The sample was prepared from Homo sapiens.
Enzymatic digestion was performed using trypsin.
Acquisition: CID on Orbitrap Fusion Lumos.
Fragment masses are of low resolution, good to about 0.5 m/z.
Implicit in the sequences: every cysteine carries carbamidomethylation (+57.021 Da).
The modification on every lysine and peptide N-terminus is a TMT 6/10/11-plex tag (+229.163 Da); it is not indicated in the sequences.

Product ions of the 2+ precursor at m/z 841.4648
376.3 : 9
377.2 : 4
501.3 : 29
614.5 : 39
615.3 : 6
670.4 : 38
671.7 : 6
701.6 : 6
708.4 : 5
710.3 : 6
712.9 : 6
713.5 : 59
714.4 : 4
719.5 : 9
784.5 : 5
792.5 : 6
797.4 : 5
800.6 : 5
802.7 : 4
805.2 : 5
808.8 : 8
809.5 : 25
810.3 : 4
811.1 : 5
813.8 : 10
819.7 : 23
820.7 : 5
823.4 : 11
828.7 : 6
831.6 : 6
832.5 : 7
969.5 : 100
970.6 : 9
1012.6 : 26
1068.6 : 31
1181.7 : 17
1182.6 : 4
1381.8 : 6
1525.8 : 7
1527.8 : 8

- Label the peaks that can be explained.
  376.3 [y1], 501.3 [b3], 614.5 [b4], 615.3 [b4 iso1], 670.4 [y3], 713.5 [b5], 714.4 [b5 iso1], 792.5 [b6-H2O], 832.5 [p-H2O^2], 969.5 [y6], 970.6 [y6 iso1], 1012.6 [b8], 1068.6 [y7], 1181.7 [y8], 1182.6 [y8 iso1], 1381.8 [y10]

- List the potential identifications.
  1. AAEIVPSDMYK [99%]

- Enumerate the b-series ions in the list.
  b3, b4, b5 and b8.

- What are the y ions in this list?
  y1, y3, y6, y7, y8 and y10.

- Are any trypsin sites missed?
  No missed sites.

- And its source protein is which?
  DNA ligase 4 (LIG4, P49917), residues 561 to 571.